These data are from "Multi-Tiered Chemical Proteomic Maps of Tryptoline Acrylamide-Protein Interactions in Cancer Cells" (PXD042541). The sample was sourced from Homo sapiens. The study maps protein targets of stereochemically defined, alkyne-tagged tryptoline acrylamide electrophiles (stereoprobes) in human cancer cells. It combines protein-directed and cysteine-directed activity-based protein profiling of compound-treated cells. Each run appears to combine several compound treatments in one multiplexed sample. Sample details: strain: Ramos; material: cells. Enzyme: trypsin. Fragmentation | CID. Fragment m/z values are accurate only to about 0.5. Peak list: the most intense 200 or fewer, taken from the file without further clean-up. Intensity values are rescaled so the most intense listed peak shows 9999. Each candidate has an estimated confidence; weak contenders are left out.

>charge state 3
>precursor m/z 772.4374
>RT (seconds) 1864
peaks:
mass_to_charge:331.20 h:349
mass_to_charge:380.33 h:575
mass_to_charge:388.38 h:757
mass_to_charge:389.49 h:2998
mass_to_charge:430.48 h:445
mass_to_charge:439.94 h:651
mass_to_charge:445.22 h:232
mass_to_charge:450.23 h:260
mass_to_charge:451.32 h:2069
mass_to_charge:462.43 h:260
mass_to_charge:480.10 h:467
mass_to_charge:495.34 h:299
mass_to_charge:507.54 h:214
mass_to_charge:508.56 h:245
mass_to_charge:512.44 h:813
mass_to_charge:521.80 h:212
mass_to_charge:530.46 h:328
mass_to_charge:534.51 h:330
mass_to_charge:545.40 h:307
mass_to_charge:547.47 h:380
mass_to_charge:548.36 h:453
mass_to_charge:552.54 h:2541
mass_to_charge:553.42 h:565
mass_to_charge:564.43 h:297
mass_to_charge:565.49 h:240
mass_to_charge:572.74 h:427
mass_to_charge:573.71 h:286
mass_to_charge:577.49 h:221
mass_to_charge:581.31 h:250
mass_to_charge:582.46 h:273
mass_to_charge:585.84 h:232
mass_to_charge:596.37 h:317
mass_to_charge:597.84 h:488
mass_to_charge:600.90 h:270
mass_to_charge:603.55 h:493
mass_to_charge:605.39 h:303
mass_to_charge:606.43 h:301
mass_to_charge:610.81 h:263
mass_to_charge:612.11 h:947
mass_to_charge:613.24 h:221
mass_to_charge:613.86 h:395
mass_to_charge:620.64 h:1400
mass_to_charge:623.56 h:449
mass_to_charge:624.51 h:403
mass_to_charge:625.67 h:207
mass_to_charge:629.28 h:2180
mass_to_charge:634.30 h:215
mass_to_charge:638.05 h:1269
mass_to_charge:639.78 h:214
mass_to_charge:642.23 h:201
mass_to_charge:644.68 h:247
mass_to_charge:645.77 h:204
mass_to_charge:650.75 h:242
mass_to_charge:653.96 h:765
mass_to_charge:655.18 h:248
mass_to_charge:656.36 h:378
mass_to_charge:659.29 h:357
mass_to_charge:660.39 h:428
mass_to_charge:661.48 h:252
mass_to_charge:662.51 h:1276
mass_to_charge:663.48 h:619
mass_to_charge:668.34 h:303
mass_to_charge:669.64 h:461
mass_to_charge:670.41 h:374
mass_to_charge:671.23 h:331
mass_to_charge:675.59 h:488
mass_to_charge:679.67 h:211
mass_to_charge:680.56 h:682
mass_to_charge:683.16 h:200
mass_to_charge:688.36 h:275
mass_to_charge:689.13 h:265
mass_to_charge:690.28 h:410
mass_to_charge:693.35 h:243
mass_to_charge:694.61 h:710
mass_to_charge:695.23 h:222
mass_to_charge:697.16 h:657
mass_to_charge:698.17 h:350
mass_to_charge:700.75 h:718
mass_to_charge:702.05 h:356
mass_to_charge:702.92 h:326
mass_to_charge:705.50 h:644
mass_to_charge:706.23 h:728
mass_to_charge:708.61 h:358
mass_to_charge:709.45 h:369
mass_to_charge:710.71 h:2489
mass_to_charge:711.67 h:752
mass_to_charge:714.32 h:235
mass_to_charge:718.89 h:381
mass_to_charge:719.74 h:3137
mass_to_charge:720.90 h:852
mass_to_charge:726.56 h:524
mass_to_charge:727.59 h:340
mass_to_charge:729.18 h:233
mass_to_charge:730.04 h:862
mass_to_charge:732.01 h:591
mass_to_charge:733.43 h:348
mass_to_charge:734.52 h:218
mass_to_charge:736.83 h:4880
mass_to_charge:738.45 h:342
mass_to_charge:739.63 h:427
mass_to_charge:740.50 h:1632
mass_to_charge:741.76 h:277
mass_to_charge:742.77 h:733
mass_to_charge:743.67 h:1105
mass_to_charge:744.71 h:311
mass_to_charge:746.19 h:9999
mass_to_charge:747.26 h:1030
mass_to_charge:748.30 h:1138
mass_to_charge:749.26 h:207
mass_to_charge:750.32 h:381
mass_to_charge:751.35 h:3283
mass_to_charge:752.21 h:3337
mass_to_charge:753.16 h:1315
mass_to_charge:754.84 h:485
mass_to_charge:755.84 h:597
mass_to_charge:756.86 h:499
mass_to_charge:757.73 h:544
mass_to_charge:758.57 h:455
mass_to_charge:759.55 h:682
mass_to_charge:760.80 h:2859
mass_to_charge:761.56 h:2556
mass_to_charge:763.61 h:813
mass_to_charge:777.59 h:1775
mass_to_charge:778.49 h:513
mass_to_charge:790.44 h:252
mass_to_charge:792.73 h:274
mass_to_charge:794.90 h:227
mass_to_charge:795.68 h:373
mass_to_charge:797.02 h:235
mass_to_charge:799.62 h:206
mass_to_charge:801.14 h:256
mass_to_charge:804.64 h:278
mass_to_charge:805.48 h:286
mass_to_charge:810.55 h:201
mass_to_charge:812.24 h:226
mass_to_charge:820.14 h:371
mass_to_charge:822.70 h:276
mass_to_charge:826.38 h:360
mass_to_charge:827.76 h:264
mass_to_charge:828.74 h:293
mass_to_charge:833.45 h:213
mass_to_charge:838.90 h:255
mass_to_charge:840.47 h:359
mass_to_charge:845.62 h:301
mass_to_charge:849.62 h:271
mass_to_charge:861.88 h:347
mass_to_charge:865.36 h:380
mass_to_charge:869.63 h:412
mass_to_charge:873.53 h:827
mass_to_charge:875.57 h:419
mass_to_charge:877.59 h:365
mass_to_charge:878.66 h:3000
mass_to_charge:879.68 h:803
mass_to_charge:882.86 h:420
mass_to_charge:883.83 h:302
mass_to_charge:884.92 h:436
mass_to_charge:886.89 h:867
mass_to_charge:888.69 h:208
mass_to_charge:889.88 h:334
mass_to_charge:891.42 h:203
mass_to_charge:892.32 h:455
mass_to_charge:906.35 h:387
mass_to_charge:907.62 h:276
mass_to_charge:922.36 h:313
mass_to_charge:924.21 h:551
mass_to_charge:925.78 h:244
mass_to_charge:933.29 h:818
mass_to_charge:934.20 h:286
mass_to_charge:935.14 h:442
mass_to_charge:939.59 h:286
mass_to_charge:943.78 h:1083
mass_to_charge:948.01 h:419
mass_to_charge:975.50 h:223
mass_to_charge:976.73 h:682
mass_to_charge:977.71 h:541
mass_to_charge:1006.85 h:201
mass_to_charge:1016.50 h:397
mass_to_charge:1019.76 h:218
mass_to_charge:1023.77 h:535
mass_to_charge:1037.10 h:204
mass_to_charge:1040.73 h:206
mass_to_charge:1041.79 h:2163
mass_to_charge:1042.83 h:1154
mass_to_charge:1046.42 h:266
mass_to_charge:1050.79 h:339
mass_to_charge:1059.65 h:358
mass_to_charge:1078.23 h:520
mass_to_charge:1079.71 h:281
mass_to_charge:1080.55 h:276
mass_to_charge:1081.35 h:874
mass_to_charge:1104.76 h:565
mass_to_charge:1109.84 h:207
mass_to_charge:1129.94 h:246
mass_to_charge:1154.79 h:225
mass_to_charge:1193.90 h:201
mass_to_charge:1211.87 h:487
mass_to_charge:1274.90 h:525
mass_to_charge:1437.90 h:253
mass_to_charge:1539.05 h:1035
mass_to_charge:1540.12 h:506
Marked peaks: [(451.32, "y1 +K[TMTpro]"), (552.54, "y2 +T"), (680.56, "y3 +Q"), (777.59, "y4 +P"), (389.49, "y4^2"), (878.66, "y5 +T"), (1041.79, "y6 +Y"), (1154.79, "y7 +L"), (1211.87, "y8 +G"), (886.89, "y10^2 +K[TMTpro]Q"), (943.78, "y11^2 +N"), (743.67, "y14^3 +QDV"), (331.20, "b3 +SQD"), (976.73, "b6 +VNK[TMTpro]"), (1104.76, "b7 +Q"), (1274.90, "b9 +GL"), (638.05, "b9^2"), (1437.90, "b10 +Y"), (719.74, "b10^2"), (1539.05, "b11 +T"), (933.29, "b14^2 +PQT"), (710.71, "b10-18^2"), (873.53, "b13-18^2"), (662.51, "y3-18 or y12^3"), (553.42, "y2+i"), (778.49, "y4+i"), (879.68, "y5+i"), (977.71, "b6+i"), (1042.83, "y6+i"), (1540.12, "b11+i")]
Best candidate: SQDVNK[TMTpro]QGLYTPQTK[TMTpro] (very high, 99%)
PTMs: a TMTpro tag on K6 and a TMTpro tag on K15
Formula: C89[13C]14H169N23[15N]4O32
Theoretical neutral mass: 2314.2778 Da
Explained intensity: 28%
Cleavages seen: 13 of 14
Protein's organism: Homo sapiens
Residues the ladder does not order: Q2-D3